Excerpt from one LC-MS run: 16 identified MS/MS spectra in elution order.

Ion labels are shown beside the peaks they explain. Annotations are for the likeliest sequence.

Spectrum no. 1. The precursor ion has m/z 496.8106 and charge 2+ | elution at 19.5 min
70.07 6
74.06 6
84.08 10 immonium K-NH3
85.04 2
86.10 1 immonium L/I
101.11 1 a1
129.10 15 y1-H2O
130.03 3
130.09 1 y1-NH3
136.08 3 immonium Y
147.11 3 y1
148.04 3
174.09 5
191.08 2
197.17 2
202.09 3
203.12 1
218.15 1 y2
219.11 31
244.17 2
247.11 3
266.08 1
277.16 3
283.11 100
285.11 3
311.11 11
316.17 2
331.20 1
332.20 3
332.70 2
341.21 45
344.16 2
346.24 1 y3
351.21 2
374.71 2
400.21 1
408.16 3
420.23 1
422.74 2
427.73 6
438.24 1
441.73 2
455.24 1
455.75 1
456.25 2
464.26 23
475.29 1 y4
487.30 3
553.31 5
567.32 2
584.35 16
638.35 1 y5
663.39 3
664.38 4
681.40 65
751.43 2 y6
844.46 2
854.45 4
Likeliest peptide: KLIYEKAK - highly likely
Error: +0.0 ppm; Backbone bonds with an ion: 6 of 7; Species: Mus musculus
Probable co-eluting peptide: M[+15.9949]YPPRSPK/2 at m/z 496.26, with 244.17 is y2 | 311.11 is b2 | 331.20 is y3 | 408.16 is b3 | 487.30 is y4 | 584.35 is y5 | 681.40 is y6 | 844.46 is y7

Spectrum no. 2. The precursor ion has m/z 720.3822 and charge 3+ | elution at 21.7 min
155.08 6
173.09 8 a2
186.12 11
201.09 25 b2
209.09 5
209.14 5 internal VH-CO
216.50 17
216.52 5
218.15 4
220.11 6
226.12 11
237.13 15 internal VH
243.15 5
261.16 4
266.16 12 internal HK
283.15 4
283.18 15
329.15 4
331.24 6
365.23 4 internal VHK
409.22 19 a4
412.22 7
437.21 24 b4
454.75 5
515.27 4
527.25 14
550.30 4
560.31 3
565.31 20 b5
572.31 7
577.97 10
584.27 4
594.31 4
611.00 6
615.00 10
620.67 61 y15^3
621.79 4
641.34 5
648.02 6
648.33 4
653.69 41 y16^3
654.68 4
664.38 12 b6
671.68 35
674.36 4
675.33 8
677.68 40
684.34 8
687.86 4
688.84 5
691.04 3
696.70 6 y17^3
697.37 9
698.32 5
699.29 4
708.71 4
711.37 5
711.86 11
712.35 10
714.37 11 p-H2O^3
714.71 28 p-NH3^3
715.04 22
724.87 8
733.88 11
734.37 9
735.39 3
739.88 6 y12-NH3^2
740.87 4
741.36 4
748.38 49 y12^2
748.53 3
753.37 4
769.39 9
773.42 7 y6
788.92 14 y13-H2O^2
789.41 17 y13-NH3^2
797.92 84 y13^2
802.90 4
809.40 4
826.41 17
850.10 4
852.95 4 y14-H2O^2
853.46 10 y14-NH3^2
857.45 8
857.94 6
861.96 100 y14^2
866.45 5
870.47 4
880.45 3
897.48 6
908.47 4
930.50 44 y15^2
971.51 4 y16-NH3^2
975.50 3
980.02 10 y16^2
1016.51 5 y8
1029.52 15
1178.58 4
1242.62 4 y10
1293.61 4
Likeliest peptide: AEVHKVPRPENEQLRNDK - highly likely
Error: +0.2 ppm; Backbone bonds with an ion: 9 of 17; Species: Mus musculus

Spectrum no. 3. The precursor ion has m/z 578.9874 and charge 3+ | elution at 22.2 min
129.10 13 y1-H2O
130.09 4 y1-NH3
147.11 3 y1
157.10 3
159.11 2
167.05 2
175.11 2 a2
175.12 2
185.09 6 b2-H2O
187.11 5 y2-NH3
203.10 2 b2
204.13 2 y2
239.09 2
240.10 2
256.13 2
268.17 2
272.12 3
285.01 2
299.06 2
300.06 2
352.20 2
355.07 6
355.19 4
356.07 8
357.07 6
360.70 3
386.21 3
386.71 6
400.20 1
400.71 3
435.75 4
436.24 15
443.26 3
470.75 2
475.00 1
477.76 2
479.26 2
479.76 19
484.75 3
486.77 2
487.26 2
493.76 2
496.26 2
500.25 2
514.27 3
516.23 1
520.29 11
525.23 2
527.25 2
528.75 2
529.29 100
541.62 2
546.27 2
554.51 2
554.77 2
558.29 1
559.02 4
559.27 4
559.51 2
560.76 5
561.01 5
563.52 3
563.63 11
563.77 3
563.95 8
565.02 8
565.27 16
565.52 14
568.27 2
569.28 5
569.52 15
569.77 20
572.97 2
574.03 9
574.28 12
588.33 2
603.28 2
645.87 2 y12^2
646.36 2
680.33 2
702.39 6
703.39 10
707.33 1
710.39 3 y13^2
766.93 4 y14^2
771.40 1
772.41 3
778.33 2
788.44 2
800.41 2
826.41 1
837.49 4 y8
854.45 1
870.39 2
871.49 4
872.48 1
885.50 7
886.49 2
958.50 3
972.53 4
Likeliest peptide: TTIESHTKPSPRVPGK - highly likely
Error: -1.2 ppm; Backbone bonds with an ion: 6 of 15; Species: Mus musculus

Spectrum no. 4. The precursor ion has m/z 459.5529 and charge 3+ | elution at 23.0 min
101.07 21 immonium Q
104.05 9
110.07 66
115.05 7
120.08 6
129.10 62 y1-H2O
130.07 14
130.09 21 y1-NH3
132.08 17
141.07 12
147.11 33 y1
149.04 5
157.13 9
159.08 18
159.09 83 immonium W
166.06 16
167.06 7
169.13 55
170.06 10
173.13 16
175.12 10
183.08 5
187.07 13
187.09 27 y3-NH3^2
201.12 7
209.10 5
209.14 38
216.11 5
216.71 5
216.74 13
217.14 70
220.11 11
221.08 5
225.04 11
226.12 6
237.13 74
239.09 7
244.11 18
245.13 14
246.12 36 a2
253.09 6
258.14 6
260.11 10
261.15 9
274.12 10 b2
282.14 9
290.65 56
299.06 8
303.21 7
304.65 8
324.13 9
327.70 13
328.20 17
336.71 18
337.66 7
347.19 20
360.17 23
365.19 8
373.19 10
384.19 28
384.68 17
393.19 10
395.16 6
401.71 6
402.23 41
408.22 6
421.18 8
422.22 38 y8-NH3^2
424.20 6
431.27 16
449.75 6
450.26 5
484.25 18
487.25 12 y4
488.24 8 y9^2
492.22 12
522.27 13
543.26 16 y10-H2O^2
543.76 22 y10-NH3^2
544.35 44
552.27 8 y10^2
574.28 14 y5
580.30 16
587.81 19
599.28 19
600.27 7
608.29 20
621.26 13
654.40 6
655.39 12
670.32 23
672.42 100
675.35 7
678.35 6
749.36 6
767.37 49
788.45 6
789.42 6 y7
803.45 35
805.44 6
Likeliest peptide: SWQDASKSPQDK - almost certain
Error: +0.0 ppm; Backbone bonds with an ion: 6 of 11; Species: Mus musculus

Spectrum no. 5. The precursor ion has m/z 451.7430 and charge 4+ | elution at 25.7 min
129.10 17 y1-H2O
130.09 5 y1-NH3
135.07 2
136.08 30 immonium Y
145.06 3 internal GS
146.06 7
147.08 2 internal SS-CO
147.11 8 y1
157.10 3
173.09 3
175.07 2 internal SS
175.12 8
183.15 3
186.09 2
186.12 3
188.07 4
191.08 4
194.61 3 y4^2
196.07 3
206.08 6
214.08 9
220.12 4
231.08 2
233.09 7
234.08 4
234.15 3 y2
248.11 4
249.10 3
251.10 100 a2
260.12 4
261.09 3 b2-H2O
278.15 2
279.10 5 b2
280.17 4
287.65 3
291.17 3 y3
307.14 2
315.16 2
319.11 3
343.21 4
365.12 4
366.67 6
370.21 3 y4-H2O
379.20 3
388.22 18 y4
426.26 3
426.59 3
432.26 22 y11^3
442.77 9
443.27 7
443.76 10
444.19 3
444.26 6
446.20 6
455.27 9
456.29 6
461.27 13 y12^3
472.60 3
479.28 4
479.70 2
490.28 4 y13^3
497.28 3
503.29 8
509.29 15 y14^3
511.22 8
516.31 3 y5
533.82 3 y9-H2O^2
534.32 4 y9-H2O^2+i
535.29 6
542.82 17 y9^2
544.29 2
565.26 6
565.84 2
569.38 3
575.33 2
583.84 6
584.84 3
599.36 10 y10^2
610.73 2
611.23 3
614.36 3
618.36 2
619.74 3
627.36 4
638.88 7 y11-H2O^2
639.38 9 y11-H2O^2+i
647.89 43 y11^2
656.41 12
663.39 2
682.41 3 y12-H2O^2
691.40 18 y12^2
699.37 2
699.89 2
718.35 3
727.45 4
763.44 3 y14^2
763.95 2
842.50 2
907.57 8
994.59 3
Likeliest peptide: DYGSSPLHRFKKPGSK - almost certain
Error: +0.1 ppm; Backbone bonds with an ion: 11 of 15; Species: Mus musculus

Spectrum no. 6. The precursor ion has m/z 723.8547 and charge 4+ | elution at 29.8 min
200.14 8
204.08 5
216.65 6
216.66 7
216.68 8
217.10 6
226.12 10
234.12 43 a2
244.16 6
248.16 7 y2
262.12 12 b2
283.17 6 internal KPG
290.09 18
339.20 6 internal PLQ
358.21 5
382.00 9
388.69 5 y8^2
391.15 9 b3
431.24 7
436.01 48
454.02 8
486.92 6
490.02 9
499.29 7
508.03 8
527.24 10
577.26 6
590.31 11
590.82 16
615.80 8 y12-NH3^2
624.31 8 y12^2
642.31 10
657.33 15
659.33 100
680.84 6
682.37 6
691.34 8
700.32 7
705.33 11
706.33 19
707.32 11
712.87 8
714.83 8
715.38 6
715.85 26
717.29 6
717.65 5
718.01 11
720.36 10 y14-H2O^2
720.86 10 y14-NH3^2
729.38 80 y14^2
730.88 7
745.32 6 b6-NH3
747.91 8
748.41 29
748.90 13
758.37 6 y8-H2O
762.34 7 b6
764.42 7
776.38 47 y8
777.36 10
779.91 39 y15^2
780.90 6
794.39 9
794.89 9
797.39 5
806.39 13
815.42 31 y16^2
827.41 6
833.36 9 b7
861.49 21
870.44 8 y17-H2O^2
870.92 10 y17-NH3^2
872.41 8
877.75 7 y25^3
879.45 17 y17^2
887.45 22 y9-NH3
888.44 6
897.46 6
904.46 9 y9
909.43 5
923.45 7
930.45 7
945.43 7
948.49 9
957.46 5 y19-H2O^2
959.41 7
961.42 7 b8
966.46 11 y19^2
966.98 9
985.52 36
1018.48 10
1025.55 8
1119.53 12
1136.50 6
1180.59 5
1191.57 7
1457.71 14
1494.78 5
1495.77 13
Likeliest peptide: NFENKEAQSSQATPLQTNKPGSSEATK - almost certain
Error: -0.0 ppm; Backbone bonds with an ion: 13 of 26; Species: Mus musculus

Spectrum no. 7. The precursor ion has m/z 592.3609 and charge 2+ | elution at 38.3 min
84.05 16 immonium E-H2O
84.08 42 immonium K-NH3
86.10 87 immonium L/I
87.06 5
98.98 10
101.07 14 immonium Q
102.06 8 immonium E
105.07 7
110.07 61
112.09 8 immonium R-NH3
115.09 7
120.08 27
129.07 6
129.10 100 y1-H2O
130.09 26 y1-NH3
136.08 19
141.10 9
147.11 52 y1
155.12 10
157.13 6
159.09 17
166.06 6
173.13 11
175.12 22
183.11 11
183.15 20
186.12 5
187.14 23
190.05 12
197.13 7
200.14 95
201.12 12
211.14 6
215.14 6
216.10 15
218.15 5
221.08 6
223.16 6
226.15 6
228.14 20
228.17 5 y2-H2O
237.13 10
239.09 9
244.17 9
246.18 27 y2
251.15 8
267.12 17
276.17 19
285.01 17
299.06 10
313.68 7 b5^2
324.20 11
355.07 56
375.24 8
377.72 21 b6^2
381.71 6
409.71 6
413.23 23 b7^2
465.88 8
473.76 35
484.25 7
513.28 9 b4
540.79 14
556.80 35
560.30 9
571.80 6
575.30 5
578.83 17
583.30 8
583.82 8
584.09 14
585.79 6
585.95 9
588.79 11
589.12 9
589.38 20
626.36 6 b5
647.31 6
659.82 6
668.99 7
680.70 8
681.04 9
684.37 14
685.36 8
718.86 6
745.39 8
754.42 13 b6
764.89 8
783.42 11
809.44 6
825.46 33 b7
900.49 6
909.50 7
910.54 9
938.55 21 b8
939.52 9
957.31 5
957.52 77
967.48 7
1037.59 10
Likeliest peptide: REVQLQAIVK - almost certain
Error: -1.0 ppm; Backbone bonds with an ion: 6 of 9; Species: Mus musculus

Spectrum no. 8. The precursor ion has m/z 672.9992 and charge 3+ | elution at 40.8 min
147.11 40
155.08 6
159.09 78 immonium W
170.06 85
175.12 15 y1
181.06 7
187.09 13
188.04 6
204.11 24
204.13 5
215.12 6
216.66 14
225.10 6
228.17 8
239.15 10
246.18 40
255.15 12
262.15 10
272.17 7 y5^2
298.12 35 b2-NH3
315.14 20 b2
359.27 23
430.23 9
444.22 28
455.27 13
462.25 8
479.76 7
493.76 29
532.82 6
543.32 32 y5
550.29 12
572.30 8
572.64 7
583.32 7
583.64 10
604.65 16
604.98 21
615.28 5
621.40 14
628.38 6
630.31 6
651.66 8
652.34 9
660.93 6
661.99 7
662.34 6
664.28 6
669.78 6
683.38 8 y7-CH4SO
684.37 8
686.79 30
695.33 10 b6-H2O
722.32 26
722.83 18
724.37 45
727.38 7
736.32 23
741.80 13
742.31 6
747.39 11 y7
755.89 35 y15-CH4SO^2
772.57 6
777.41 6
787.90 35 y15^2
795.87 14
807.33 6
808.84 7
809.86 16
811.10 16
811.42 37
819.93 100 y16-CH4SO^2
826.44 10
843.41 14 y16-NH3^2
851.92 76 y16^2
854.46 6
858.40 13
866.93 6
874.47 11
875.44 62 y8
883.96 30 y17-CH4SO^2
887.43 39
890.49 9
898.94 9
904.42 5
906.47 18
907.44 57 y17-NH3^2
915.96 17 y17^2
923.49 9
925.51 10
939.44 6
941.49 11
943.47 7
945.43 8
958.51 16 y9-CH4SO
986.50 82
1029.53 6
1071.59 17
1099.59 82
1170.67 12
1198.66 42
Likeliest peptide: WQQGGRPQGFQGM[+15.9949]PSALR - highly likely
Error: +0.5 ppm; Backbone bonds with an ion: 7 of 17; Species: Mus musculus
Probable co-eluting peptide: VRAQPGDYVLVK/2 at m/z 672.88, with 147.11 is y1 | 246.18 is y2 | 359.27 is y3 | 455.27 is b4 | 724.37 is b7 | 887.43 is b8 | 986.50 is b9 | 1099.59 is b10 | 1198.66 is b11

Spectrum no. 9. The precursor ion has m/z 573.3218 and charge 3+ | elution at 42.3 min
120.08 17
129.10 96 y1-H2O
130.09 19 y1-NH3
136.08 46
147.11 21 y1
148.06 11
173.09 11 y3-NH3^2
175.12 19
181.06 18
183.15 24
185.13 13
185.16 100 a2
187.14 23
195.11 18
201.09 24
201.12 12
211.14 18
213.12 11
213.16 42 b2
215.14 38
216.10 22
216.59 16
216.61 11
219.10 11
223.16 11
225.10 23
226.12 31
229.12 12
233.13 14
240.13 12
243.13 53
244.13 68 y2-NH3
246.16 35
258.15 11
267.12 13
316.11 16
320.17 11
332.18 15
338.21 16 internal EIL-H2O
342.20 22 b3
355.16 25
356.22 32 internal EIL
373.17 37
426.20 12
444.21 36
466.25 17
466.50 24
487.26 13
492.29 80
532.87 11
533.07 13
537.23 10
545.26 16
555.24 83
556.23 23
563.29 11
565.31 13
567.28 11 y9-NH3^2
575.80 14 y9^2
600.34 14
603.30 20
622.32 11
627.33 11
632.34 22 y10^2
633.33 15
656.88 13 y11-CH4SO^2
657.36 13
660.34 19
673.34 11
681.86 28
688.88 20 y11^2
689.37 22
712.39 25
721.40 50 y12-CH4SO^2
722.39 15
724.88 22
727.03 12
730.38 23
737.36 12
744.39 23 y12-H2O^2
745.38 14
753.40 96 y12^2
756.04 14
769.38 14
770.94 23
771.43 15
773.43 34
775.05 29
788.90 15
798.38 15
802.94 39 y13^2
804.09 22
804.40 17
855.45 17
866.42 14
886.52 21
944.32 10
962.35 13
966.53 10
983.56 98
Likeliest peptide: IVEILLM[+15.9949]KDRETNK - highly likely
Error: -0.5 ppm; Backbone bonds with an ion: 6 of 13

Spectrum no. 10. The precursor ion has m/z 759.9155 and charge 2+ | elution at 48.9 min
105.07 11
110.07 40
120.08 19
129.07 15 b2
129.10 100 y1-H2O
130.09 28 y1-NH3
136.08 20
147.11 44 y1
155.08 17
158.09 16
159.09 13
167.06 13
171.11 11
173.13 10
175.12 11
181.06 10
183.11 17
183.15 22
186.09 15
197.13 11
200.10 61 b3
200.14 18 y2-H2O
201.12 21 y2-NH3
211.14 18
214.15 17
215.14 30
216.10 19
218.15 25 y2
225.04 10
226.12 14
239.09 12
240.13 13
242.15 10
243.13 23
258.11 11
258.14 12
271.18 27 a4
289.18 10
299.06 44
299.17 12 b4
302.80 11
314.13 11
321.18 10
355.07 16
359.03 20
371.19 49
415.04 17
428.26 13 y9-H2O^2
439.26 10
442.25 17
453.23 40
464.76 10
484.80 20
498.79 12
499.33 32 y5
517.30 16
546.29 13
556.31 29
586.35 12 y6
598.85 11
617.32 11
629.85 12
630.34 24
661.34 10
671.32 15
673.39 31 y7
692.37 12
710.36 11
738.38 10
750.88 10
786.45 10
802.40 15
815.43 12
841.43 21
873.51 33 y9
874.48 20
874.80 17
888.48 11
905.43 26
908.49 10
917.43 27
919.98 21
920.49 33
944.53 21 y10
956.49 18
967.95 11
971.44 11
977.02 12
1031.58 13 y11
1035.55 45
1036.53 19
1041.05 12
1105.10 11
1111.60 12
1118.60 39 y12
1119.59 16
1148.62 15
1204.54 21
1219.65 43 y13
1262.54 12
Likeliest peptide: AGAVTSSASLSSPALAK isolated at M+1 - highly likely; LEQLFQDEVAKAK - less likely
The evidence is split between these peptides.
Backbone bonds with an ion: 12 of 16

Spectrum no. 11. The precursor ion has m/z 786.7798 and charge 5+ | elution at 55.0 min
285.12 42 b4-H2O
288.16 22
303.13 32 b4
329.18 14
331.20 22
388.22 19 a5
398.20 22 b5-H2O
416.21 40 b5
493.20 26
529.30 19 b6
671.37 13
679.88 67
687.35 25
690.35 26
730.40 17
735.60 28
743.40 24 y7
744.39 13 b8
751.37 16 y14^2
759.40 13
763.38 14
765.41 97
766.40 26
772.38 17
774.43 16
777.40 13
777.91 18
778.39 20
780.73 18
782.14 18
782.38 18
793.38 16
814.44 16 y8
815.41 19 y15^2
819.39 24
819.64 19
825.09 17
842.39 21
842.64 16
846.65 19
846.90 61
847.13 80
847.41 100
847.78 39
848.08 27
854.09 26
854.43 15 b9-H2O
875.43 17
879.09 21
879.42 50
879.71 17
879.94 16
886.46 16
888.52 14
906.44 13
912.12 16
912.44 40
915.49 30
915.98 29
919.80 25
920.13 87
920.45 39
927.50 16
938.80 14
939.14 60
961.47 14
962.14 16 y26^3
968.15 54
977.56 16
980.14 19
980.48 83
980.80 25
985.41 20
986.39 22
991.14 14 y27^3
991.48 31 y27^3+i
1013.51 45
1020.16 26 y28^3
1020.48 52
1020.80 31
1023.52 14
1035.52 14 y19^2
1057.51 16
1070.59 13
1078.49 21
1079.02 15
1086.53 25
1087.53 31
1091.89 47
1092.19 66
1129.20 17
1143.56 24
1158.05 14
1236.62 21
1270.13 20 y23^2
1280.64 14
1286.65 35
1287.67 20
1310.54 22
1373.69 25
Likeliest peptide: SGSALLQSQSSTEDPKDEPTELKQDSEDLATHSSALK - highly likely
Error: -0.9 ppm; Backbone bonds with an ion: 13 of 36; Species: Mus musculus

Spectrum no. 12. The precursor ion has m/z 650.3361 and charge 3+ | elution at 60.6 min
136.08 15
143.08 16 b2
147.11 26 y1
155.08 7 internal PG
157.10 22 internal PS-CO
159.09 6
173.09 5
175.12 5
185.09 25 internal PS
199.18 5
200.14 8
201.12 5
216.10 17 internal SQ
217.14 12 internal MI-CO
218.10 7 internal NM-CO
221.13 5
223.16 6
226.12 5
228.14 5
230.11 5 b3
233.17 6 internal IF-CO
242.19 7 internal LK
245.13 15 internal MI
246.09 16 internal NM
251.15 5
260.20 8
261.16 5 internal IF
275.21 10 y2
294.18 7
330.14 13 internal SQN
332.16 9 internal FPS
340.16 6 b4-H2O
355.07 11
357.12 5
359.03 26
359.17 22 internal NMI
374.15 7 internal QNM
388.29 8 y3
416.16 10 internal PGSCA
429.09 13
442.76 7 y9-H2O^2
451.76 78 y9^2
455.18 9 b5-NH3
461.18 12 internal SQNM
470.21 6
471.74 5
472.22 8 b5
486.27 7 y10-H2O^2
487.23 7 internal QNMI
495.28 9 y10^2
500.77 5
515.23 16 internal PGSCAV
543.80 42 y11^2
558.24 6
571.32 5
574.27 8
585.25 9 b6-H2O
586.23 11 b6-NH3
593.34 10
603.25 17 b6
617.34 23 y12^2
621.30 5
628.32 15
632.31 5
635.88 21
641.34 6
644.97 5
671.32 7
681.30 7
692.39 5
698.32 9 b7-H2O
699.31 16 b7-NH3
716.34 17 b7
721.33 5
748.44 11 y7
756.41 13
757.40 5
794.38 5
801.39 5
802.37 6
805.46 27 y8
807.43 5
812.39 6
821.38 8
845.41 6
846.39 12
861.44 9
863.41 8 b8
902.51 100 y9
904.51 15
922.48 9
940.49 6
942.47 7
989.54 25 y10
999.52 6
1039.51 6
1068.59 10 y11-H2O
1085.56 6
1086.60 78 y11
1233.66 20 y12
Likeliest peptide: AASQNMIFPSPGSCAVLKK - almost certain
Error: -2.3 ppm; Backbone bonds with an ion: 13 of 18; Species: Mus musculus

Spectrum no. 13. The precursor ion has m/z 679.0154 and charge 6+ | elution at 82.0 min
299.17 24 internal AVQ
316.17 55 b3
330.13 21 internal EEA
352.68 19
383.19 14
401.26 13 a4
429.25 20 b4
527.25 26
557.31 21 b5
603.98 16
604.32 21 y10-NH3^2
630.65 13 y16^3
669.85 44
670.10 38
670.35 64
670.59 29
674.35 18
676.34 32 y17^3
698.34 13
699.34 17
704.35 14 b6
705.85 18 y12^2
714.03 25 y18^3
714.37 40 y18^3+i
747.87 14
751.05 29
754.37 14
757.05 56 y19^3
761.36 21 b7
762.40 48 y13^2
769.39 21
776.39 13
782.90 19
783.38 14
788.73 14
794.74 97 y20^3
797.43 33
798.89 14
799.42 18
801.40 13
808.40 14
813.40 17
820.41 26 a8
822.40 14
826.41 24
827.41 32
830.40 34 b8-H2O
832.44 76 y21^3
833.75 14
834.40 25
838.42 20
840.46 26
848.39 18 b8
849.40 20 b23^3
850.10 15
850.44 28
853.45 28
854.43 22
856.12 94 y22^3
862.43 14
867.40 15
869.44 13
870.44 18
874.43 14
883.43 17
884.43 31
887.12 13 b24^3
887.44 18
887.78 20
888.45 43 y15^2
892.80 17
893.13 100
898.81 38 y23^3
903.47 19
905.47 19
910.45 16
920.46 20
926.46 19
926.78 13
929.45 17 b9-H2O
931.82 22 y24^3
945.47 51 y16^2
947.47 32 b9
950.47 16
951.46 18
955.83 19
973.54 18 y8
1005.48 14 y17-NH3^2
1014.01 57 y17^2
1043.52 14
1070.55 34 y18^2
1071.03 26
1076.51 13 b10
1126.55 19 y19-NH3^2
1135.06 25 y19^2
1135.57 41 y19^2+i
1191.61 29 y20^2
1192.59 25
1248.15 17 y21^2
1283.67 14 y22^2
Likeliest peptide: MALIQM[+15.9949]GSVEEAVQALIELHNHDLGENHHLRVSFSK - almost certain
Error: +4.4 ppm; Backbone bonds with an ion: 21 of 35; Species: Mus musculus

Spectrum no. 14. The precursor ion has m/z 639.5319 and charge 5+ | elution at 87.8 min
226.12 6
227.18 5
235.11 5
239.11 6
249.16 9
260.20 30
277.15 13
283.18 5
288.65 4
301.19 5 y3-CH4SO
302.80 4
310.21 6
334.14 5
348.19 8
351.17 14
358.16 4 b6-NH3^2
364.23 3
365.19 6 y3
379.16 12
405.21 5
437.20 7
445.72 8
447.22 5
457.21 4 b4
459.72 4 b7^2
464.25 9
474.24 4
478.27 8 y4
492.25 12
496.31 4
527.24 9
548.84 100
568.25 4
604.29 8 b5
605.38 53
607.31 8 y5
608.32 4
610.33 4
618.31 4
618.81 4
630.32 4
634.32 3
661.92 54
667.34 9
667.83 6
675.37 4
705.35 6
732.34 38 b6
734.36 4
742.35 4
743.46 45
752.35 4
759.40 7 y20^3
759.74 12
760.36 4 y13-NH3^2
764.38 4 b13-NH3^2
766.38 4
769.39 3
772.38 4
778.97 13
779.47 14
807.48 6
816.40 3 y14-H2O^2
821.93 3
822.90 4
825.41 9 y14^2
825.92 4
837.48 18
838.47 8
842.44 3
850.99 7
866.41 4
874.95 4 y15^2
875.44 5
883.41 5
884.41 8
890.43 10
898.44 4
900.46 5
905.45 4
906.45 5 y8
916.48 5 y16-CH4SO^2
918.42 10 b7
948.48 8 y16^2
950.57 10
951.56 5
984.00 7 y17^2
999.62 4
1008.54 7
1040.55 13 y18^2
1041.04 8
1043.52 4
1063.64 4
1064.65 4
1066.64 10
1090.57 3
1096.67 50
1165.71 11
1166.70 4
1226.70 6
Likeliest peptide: GERNFQWPVLAFVIQHHDLEGLEIAM[+15.9949]K - almost certain
Error: +1.6 ppm; Backbone bonds with an ion: 13 of 26; Species: Mus musculus

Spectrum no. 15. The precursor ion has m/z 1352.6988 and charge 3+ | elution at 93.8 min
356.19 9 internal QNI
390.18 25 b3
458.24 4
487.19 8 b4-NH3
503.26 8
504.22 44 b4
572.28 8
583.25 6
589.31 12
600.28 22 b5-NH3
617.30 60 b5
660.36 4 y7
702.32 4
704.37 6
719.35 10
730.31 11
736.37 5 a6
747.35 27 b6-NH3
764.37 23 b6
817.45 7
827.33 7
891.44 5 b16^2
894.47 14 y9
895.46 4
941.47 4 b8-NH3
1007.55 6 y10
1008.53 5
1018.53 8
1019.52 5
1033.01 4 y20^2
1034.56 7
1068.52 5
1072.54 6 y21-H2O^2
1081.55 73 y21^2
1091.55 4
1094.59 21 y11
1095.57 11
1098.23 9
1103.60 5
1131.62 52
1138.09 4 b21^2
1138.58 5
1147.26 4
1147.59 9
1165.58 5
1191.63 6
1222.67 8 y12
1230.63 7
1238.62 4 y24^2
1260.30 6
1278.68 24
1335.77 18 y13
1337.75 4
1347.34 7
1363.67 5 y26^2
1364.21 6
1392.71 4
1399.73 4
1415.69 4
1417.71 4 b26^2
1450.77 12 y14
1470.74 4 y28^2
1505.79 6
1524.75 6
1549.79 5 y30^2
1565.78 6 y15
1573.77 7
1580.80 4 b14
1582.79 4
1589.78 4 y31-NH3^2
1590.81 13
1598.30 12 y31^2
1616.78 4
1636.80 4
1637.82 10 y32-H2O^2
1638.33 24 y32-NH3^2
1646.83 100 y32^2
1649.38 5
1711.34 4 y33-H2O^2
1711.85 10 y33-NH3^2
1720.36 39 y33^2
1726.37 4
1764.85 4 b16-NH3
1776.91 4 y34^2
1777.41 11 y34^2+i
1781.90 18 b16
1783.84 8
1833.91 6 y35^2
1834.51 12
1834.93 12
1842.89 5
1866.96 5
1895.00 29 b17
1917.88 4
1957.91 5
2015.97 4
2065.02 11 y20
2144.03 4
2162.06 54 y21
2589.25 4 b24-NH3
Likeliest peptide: NFQNIFPPSATLHLSNIPPSVSEDDLKSLFSSNGGVVK - highly likely
Error: +2.6 ppm; Backbone bonds with an ion: 21 of 37; Species: Mus musculus

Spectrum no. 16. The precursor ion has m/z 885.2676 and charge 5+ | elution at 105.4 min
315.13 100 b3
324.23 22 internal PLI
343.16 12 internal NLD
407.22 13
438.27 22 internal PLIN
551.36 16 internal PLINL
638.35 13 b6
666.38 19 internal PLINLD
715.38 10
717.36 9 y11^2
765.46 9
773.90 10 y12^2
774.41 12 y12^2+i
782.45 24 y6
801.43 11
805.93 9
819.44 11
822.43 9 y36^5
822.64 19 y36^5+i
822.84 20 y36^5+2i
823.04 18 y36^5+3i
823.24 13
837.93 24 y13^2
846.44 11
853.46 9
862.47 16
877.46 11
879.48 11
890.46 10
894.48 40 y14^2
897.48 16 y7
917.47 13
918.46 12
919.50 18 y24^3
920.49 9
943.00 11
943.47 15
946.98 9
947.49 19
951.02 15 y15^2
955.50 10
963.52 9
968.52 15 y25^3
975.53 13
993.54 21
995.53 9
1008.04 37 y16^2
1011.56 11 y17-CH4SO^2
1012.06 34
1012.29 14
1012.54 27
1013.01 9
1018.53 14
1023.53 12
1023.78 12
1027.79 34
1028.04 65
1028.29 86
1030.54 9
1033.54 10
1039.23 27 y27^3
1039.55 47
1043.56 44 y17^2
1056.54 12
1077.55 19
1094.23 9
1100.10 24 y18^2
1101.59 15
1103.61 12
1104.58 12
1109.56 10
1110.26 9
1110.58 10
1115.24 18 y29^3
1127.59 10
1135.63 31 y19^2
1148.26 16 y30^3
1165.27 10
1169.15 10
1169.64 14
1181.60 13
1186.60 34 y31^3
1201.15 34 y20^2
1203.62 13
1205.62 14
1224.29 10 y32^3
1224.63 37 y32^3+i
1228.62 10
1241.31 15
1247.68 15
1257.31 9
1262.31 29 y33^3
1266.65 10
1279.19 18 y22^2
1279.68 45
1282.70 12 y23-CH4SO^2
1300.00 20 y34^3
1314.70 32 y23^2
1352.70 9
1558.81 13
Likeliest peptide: NAEPLINLDVNNPDFKAGVMALANLLQIQRHDDYLVM[+15.9949]LK - almost certain
Error: +3.2 ppm; Backbone bonds with an ion: 24 of 38; Species: Mus musculus

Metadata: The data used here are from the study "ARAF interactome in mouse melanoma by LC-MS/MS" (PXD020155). Origin (species): Mus musculus. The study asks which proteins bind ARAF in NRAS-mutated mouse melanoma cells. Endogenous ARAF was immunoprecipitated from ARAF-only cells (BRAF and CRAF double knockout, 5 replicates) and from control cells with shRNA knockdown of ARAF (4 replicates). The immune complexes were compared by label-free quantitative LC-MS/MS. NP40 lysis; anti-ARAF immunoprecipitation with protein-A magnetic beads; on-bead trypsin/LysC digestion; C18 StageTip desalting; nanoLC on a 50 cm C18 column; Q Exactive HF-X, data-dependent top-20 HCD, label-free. Sample details: strain: NRAS-mutated mouse melanoma cells; material: cultured melanoma cells; medium: HAM F-12 with 10% fetal bovine serum; extract: anti-ARAF immunoprecipitation, on-bead tryptic digest. Protease: trypsin. The measurements used Q Exactive HF-X as the mass spectrometer and HCD for fragmentation.